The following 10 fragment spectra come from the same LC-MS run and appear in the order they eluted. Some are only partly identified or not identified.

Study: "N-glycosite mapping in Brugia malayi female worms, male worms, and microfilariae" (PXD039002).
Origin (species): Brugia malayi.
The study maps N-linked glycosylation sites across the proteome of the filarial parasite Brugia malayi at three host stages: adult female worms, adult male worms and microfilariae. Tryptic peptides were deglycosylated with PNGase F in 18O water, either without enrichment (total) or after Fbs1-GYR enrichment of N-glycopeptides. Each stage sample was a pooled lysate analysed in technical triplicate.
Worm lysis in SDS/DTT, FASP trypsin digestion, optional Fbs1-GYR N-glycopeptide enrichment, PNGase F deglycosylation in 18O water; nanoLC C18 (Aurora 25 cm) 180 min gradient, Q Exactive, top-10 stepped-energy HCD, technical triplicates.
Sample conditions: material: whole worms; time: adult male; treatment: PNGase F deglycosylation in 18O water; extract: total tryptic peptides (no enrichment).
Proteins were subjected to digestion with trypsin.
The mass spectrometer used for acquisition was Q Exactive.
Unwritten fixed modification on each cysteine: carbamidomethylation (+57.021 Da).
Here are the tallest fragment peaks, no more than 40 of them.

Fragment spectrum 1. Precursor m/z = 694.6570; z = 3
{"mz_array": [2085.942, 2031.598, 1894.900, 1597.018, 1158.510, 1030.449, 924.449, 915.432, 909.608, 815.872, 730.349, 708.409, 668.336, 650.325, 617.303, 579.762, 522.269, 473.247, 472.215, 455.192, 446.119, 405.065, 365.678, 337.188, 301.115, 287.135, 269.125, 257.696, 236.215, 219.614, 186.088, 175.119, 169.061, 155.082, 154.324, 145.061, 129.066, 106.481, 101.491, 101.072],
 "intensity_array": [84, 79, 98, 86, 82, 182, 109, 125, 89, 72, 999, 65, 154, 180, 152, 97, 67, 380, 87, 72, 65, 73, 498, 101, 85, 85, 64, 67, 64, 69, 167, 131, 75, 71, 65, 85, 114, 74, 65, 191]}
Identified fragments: 175.119 y1; 473.247 y4; 617.303 y6; 730.349 y7; 365.678 y7(2+); 915.432 y9; 1030.449 y10; 1158.510 y12; 579.762 y12(2+); 186.088 b2; 287.135 b3; 472.215 b5; 668.336 b7; 924.449 b10; 169.061 b2-NH3; 269.125 b3-H2O; 455.192 b5-NH3; 650.325 b7-H2O; 101.072 a1; 129.066 AG internal; 145.061 GS internal; 155.082 GP internal; 301.115 DGQ internal
Ranking:
1) QGTQGPVGQAGADGQP[Oxidation]GSP[Oxidation]GQR (prob. 75%)

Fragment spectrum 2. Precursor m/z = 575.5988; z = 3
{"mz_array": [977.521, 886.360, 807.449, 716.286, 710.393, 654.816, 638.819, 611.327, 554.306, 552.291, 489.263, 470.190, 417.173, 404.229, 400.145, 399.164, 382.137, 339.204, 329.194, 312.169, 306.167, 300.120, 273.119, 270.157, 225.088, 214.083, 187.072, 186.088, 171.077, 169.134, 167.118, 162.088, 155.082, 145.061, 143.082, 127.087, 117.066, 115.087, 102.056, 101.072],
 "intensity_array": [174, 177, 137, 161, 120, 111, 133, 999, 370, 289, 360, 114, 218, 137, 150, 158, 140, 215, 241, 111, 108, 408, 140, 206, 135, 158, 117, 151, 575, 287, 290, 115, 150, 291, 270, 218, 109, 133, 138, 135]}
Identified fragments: 329.194 y3; 654.816 y13(2+); 145.061 b2; 417.173 b5; 716.286 b8; 886.360 b10; 312.169 y3-NH3; 214.083 b3-H2O; 399.164 b5-H2O; 400.145 b5-NH3; 117.066 a2; 273.119 SGQ internal; 300.120 P[Oxidation]GE internal; 470.190 P[Oxidation]GEP[Oxidation]G internal; 101.072 Imm-Q; 102.056 Imm-E
Ranking:
1) GSSGQP[Oxidation]GEP[Oxidation]GP[Oxidation]VGP[Oxidation]QGPR (prob. 40%)

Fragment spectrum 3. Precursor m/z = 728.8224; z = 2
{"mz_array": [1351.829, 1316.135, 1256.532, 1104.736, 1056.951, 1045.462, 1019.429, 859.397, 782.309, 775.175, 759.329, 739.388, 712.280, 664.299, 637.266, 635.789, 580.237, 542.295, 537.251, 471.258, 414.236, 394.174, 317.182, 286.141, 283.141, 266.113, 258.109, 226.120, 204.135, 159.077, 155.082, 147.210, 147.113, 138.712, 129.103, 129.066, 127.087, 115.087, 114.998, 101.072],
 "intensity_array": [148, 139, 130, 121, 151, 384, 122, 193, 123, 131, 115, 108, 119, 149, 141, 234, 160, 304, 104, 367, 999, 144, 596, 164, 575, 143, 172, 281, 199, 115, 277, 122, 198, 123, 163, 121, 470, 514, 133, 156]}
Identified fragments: 147.113 y1; 204.135 y2; 317.182 y3; 414.236 y4; 471.258 y5; 542.295 y6; 859.397 y9; 1045.462 y11; 635.789 y13(2+); 664.299 y14(2+); 129.103 y1-H2O; 266.113 b3-H2O; 394.174 b4-H2O; 580.237 b6-H2O; 159.077 a2; 127.087 GP-CO internal; 129.066 AG internal; 155.082 GP internal; 226.120 PQ internal; 258.109 GEA internal; 283.141 GPQ internal; 101.072 Imm-Q
Ranking:
1) EGPQGEMGEAGPP[Oxidation]GK (prob. 75%)

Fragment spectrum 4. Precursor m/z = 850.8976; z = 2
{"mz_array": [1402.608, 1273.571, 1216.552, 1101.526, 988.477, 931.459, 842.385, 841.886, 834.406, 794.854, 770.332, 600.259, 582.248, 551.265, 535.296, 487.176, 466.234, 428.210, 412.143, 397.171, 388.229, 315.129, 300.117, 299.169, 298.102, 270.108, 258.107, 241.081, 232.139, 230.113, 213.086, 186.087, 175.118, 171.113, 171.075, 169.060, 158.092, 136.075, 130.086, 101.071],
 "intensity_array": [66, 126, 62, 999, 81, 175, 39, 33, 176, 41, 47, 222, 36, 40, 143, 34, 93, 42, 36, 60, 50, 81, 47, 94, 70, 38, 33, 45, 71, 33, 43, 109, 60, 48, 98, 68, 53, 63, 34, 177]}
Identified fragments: 175.118 y1; 232.139 y2; 388.229 y4; 535.296 y5; 834.406 y8; 931.459 y9; 466.234 y9(2+); 988.477 y10; 1101.526 y11; 551.265 y11(2+); 1216.552 y12; 1273.571 y13; 1402.608 y14; 171.113 b2; 299.169 b3; 428.210 b4; 600.259 b6; 770.332 b8; 158.092 y1-NH3; 582.248 b6-H2O; 841.886 precursor-H2O(2+); 842.385 precursor-NH3(2+); 171.075 P[Oxidation]G internal; 186.087 GQ internal; 230.113 QE-CO internal; 258.107 QE internal; 300.117 P[Oxidation]GE internal; 315.129 GQE internal; 397.171 PP[Oxidation]GE internal; 101.071 Imm-Q
Ranking:
1) IGQEGDP[Oxidation]GPP[Oxidation]GEFGVGR (prob. 75%)

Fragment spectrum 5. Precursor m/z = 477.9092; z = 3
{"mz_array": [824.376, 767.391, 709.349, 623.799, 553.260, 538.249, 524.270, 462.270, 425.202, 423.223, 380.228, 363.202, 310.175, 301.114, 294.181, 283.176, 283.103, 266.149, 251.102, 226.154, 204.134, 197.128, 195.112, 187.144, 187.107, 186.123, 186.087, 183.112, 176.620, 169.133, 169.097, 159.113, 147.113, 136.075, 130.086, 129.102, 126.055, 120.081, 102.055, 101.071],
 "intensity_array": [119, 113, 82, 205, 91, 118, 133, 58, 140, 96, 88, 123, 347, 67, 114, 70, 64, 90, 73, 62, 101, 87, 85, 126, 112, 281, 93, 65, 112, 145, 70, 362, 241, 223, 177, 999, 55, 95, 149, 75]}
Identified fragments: 147.113 y1; 310.175 y2; 425.202 y3; 524.270 y4; 709.349 y6; 824.376 y7; 623.799 y11(2+); 186.123 b2; 283.176 b3; 380.228 b4; 129.102 y1-H2O; 130.086 y1-NH3; 169.097 b2-NH3; 266.149 b3-NH3; 363.202 b4-NH3; 462.270 b5-NH3; 553.260 b11-NH3(2+); 169.133 PV-CO internal; 186.087 GQ internal; 195.112 PP internal; 197.128 PV internal; 226.154 KP internal; 294.181 PPV internal; 301.114 N[Deamidated]GQ internal; 423.223 PPVE internal; 538.249 PPVEN[Deamidated] internal; 101.071 Imm-Q; 102.055 Imm-E; 136.075 Imm-Y
Ranking:
1) GKPPVEN[Deamidated]GQVDYK (prob. 98%)
Elemental formula: C63H98N16O22

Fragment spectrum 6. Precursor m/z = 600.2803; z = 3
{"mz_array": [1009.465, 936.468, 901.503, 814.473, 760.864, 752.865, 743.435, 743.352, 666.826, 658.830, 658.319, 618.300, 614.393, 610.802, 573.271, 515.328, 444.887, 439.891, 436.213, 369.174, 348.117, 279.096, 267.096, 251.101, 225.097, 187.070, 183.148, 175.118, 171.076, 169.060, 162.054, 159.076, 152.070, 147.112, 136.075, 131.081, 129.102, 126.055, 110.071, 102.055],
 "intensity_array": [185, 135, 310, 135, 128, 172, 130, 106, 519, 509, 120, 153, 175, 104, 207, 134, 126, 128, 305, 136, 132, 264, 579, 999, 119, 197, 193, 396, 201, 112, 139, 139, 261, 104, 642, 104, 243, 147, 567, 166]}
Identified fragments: 175.118 y1; 436.213 y4; 573.271 y5; 1009.465 y9; 618.300 y11(2+); 666.826 y12(2+); 760.864 y14(2+); 279.096 b2; 658.319 y12-NH3(2+); 348.117 b3-H2O; 251.101 a2; 225.097 HS internal; 110.071 Imm-H; 136.075 Imm-Y
Ranking:
1) DYSTPP[Oxidation]LSSVYHSSSR (prob. 35%)

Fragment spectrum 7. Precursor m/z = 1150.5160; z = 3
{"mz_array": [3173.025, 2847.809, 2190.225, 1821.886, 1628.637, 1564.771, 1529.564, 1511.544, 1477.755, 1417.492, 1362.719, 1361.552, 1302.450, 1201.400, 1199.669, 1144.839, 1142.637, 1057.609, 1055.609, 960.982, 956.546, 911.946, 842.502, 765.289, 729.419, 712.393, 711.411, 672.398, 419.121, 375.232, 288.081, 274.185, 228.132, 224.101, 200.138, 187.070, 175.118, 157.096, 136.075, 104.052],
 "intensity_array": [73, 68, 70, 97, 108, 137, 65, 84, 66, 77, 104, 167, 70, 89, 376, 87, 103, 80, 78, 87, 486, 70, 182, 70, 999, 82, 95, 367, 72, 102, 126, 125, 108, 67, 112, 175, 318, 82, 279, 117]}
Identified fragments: 175.118 y1; 274.185 y2; 375.232 y3; 672.398 y6; 729.419 y7; 842.502 y8; 956.546 y9; 1055.609 y10; 1142.637 y11; 1199.669 y12; 1362.719 y13; 1477.755 y14; 1564.771 y15; 1821.886 y18; 960.982 y19(2+); 187.070 b2; 1201.400 b11; 1302.450 b12; 1529.564 b14; 1628.637 b15; 711.411 y7-H2O; 712.393 y7-NH3; 1511.544 b14-H2O; 1144.839 precursor-NH3(3+); 157.096 VG internal; 200.138 NI-CO internal; 228.132 NI internal; 288.081 N[Deamidated]GD internal; 419.121 DMN[Deamidated]G internal; 104.052 Imm-M; 136.075 Imm-Y
Ranking:
1) ADMN[Deamidated]GDYTCTATNIVGEASDYGSVNIGPSLTVR (prob. 85%)
Elemental formula: C143H225N39O56S2

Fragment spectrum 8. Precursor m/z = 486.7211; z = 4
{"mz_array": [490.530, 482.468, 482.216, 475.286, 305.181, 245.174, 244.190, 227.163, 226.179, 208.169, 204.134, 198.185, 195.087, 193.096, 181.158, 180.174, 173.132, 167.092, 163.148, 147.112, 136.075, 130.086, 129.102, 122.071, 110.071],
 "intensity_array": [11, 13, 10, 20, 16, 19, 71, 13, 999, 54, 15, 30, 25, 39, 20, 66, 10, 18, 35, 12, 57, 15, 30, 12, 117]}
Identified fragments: 147.112 y1; 204.134 y2; 305.181 y3; 475.286 y5; 490.530 b14(3+); 129.102 y1-H2O; 130.086 y1-NH3; 193.096 a2; 482.216 precursor-H2O(4+); 482.468 precursor-NH3(4+); 110.071 Imm-H; 136.075 Imm-Y
Ranking:
1) GYGHGGSESHTFHN[Deamidated]GLTGK (prob. 45%)

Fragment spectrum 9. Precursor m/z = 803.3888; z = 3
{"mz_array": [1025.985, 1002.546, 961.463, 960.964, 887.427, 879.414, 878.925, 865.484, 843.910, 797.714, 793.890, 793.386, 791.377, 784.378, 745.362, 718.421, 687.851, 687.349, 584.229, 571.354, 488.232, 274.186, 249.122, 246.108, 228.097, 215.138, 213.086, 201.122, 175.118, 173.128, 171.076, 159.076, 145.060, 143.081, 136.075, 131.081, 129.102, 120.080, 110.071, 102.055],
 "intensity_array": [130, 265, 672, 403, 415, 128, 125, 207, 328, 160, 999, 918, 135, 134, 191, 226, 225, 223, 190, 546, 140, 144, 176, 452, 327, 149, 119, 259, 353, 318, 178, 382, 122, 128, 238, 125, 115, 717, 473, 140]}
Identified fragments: 175.118 y1; 274.186 y2; 571.354 y5; 718.421 y6; 865.484 y7; 1002.546 y8; 687.349 y12(2+); 793.386 y14(2+); 843.910 y15(2+); 887.427 y16(2+); 960.964 y17(2+); 159.076 b2; 246.108 b3; 488.232 b5; 784.378 y14-H2O(2+); 228.097 b3-H2O; 131.081 a2; 797.714 precursor-NH3(3+); 145.060 GS internal; 173.128 SL-CO internal; 201.122 SL internal; 213.086 PN[Deamidated] internal; 584.229 PN[Deamidated]GQAD internal; 102.055 Imm-E; 110.071 Imm-H; 120.080 Imm-F; 687.851 y12(2+) 13C; 793.890 y14(2+) 13C; 961.463 y17(2+) 13C
Ranking:
1) TGSLEFSTPN[Deamidated]GQADHFFPVTVR (prob. 99%)
Elemental formula: C108H158N28O35 | Taxon: Brugia malayi

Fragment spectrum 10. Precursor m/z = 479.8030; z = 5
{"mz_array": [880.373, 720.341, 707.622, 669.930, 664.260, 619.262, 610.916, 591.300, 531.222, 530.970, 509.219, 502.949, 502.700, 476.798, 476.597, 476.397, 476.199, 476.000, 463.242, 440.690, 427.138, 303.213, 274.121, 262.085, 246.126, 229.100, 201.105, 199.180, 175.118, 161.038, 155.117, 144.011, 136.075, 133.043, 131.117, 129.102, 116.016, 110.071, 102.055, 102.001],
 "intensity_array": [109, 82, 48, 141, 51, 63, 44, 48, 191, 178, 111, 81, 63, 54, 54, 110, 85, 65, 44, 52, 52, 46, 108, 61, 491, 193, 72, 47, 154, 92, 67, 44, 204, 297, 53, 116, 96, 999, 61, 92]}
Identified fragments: 175.118 y1; 303.213 y2; 463.242 y3; 591.300 y4; 720.341 y5; 880.373 y6; 440.690 y6(2+); 509.219 y7(2+); 619.262 y9(2+); 669.930 y15(3+); 707.622 y16(3+); 274.121 b2; 133.043 a1; 246.126 a2; 476.000 precursor-H2O(5+); 476.199 precursor-NH3(5+); 427.138 CEH internal; 102.055 Imm-E; 110.071 Imm-H; 136.075 Imm-Y; 476.397 precursor-NH3(5+) 13C; 476.597 precursor-NH3(5+) 13C2; 476.798 precursor-NH3(5+) 13C3
Ranking:
1) CLLCEHNTEGYHCEQCKR selected as M+1 (prob. 99%)
Elemental formula: C95H148N32O33S4